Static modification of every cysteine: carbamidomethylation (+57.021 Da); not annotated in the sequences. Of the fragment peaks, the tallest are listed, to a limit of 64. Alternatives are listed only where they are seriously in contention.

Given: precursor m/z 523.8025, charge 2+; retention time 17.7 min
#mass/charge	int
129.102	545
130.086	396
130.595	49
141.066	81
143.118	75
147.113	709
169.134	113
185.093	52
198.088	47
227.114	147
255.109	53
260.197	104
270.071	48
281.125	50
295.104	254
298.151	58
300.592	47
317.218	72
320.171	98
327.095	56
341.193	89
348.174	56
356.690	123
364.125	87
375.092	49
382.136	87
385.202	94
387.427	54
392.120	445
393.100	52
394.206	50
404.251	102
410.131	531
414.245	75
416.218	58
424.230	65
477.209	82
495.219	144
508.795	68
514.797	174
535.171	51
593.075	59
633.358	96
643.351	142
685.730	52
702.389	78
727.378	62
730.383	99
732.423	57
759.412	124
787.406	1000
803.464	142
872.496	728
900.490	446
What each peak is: 787.41 b8 | 872.50 a9 | 147.11 y1 | 129.10 y1-H2O | 900.49 b9 | 130.09 y1-NH3 | 514.80 parent-H2O++ | 227.11 b2-NH3 | 803.46 y8 | 643.35 b6 | 759.41 a8 | 356.69 b7-H2O++ | 260.20 y2 | 404.25 y4 | 730.38 b7 | 633.36 y6 | 385.20 b8-H2O++ | 702.39 a7 | 414.25 b4 | 317.22 y3 | 298.15 b3-NH3 | 732.42 y7 | 394.21 b8++
Ranked matches:
- SRAVTQSGIK, 99%
Mass error: +2.3 ppm
Matched intensity: 64%
Bonds covered: 7 of 9
Protein match: Uncharacterized protein LOC113494676 isoform X1 (LOC113494676, A0A7E5VKP1)
Species: Trichoplusia ni
Observed mass: 1045.590 Da
Stretches of unproven order: S1-R2, T5-Q6

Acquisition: Organism of origin: Trichoplusia ni. Recorded for this sample: strain: High Five cells; material: purified recombinant human UBR4/KCMF1/CALM1 complex with copurified insect proteins; extract: HisTrap affinity and size-exclusion purification. Proteolytic enzyme: trypsin. Fragmentation by HCD; spectra measured on Orbitrap Exploris 480.